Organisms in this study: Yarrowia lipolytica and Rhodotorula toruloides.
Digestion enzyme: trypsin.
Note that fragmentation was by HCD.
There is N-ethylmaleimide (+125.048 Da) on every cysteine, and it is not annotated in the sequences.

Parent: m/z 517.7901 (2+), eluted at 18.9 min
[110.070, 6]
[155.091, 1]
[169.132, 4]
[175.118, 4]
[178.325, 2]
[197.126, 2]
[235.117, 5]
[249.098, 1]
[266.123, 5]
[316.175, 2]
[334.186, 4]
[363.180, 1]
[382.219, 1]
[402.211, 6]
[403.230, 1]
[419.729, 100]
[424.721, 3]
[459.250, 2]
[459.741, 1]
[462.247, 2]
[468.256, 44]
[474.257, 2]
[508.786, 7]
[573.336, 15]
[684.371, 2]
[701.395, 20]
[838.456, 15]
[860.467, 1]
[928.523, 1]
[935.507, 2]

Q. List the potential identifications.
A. VPHQGIVER - high, 99%

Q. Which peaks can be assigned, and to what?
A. 175.118: y1, 403.230: y3, 573.336: y5, 701.395: y6, 838.456: y7, 419.729: y7^2, 935.507: y8, 468.256: y8^2, 197.126: b2, 334.186: b3, 462.247: b4, 860.467: b8, 684.371: y6-NH3, 459.250: y8-H2O^2, 459.741: y8-NH3^2, 316.175: b3-H2O, 169.132: a2, 508.786: prec-H2O^2, 235.117: int(PH), 266.123: int(HQ), 363.180: int(PHQ), 110.070: imm. H

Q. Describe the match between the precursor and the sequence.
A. Compared with the calculated m/z (517.7907), the error amounts to -1.2 ppm.